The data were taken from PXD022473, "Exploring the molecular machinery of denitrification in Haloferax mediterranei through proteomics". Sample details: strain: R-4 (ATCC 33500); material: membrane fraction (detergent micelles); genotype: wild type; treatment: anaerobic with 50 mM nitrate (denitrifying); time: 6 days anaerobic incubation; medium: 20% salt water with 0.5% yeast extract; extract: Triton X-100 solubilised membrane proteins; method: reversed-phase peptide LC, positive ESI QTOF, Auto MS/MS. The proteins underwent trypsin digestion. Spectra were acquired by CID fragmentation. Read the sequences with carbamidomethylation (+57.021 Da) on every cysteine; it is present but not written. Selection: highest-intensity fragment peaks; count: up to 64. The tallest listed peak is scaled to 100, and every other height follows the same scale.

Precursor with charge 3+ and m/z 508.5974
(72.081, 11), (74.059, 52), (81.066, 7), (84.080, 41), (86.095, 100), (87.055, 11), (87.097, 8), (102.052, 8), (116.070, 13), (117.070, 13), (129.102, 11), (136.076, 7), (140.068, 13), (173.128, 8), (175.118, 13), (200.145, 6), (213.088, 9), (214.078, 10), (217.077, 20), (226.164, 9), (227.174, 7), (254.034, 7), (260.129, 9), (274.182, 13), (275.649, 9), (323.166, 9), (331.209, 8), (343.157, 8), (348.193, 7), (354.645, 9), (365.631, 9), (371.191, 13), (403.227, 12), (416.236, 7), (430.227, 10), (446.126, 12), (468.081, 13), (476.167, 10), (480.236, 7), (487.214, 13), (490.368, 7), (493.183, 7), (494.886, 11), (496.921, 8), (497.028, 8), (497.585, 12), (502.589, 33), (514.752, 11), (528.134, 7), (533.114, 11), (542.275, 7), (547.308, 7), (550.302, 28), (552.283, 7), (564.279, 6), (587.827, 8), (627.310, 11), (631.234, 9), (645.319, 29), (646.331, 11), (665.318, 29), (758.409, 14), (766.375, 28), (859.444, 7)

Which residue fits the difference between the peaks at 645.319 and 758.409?
The gap is 113.090, which matches leucine or isoleucine (L/I), residue mass 113.084.

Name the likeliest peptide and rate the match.
KLDSGGSLTDFEVR
Chance of being right: 99%
Other contenders: none close

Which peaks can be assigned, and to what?
y1+ 175.118; y2+ 274.182; y3+ 403.227; y4+ 550.302; y4++ 275.649; y5+ 665.318; y6+ 766.375; b7+ 645.319; b7++ 323.166; b8+ 758.409; b9+ 859.444; b9++ 430.227; b7-H2O+ 627.310; b8-NH3++ 371.191; precursor-H2O+++ 502.589; immonium V 72.081; immonium T 74.059; immonium K-NH3 84.080; immonium L/I 86.095; immonium L/I isotope 87.097

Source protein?
Hemerythrin HHE cation binding region (HFX_5144, I3R9R8), residues 151 to 164 (shared; other genes: 3).

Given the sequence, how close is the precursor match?
The calculated m/z comes out at 508.5949, for an error of +5.0 ppm.